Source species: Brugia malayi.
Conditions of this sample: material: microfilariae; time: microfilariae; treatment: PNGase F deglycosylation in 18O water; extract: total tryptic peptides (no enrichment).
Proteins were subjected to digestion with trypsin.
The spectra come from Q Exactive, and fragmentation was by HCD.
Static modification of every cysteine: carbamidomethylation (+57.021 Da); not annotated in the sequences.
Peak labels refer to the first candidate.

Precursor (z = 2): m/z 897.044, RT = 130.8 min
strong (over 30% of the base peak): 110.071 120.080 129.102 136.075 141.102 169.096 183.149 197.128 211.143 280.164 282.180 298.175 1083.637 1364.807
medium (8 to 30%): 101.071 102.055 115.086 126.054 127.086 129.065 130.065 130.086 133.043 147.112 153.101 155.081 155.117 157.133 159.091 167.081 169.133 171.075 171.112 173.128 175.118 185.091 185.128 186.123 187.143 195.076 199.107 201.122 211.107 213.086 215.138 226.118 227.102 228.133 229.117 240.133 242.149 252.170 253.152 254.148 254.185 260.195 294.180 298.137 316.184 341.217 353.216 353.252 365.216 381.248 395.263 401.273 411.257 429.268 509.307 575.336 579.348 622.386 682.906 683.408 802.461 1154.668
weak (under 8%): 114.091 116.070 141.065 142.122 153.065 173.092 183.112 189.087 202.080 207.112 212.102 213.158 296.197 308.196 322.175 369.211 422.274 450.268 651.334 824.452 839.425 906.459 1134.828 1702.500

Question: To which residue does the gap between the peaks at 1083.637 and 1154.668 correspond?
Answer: For a gap of 71.031, the match is alanine (A), with residue mass 71.037.

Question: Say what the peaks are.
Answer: 147.112 -> y1 +K, 260.195 -> y2 +I, 575.336 -> y5 +LSD, 802.461 -> y7 +VQ, 1083.637 -> y10 +PAI, 1154.668 -> y11 +A, 1364.807 -> y13 +PL, 682.906 -> y13^2, 215.138 -> b2 +IT, 316.184 -> b3 +T, 429.268 -> b4 +L, 129.102 -> y1-18, 130.086 -> y1-17, 197.128 -> b2-18, 298.175 -> b3-18, 411.257 -> b4-18, 187.143 -> a2, 401.273 -> a4, 240.133 -> int APA, 282.180 -> int PLA, 341.217 -> int IVQ, 353.216 -> int LAPA, 381.248 -> int PAIV, 395.263 -> int LPLA, 450.268 -> int PLAPA, 509.307 -> int PAIVQ, 622.386 -> int PAIVQL, 101.071 -> imm. Q, 683.408 -> y13^2 M+1

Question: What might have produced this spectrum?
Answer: {"ITTLPLAPAIVQLSDIK": "secure"}